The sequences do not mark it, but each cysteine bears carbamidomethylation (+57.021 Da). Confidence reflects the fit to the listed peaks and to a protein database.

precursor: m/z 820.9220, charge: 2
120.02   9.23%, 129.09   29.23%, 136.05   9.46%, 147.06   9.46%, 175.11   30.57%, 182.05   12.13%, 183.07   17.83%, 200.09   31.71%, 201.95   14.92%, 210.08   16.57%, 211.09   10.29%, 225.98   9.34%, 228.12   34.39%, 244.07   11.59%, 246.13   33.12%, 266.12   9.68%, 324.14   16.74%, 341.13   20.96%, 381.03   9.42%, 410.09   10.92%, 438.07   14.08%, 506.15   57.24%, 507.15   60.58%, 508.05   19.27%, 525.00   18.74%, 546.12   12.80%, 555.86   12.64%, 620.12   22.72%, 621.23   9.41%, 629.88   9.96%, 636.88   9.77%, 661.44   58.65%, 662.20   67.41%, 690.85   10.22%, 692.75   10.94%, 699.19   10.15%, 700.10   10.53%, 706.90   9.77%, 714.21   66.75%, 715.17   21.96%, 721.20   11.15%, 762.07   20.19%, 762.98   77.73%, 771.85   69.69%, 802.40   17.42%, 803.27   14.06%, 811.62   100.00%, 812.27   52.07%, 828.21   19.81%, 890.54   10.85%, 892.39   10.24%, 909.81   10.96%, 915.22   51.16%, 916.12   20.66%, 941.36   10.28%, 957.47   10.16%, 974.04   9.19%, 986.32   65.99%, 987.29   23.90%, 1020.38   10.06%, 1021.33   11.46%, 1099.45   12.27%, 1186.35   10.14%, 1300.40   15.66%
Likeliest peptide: QVLGGSLASNPAGGADAR
Probability correct: 0.99
Precursor mass error: +1.0 ppm | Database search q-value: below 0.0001
Annotation:
y1+	175.11
y2+	246.13
y6+	546.12
y8+	714.21
y9+	828.21
y10+	915.22
y11+	986.32
y12+	1099.45
y13+	1186.35
y15+	1300.40
b2+	228.12
b3+	341.13
b2-H2O+	210.08
b3-NH3+	324.14
b4-NH3+	381.03
b5-NH3+	438.07
b6-NH3+	525.00
a2+	200.09
parent-H2O++	811.62
y8+ iso1	715.17
y10+ iso1	916.12
y11+ iso1	987.29

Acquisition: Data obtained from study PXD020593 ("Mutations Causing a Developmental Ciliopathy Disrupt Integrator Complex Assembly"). Species in the dataset: Drosophila melanogaster and Homo sapiens. Recorded for this sample: strain: S2. Digestion of the proteins employed trypsin. Instrument for these spectra: Orbitrap Fusion. MS2 resolution: low (0.5 m/z tolerance).